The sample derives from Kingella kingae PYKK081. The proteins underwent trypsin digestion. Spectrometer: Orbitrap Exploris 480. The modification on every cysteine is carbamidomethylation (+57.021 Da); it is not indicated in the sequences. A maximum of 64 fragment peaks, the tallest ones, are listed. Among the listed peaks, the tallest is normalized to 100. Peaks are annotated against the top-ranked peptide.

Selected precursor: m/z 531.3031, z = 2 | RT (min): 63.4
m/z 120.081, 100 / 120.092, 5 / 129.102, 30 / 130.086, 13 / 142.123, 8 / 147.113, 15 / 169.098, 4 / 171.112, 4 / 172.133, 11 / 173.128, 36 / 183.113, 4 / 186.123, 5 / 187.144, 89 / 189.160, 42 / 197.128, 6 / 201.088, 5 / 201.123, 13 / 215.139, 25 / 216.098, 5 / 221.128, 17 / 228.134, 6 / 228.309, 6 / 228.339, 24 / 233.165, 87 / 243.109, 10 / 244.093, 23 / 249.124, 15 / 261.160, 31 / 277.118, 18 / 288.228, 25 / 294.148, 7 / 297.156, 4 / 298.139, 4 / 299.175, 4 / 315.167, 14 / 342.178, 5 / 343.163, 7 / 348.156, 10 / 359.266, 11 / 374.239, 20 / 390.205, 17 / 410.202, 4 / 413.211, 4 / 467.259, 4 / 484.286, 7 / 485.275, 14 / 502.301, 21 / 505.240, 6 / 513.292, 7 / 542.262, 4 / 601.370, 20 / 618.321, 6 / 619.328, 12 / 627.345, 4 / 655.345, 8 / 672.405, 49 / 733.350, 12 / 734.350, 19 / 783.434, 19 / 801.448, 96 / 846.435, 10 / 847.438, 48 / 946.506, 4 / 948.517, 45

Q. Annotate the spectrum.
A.
147.113: y1
374.239: y3
502.301: y4
601.370: y5
672.405: y6
801.448: y7
948.517: y8
261.160: b2
390.205: b3
129.102: y1-H2O
130.086: y1-NH3
484.286: y4-H2O
485.275: y4-NH3
783.434: y7-H2O
233.165: a2
171.112: int. AV
201.088: int. EA
228.134: int. VQ
243.109: int. QN
249.124: int. FE-CO
277.118: int. FE
299.175: int. AVQ
342.178: int. VQN
348.156: int. FEA
120.081: Imm-F

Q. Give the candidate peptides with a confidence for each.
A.
* IFEAVQNLK [99%]
Another precursor seems to contribute: TLLDIDNTR, charge 2, m/z 530.79; its peaks: b2 215.139, y4 505.240, y5 618.321, y6 733.350, y7 846.435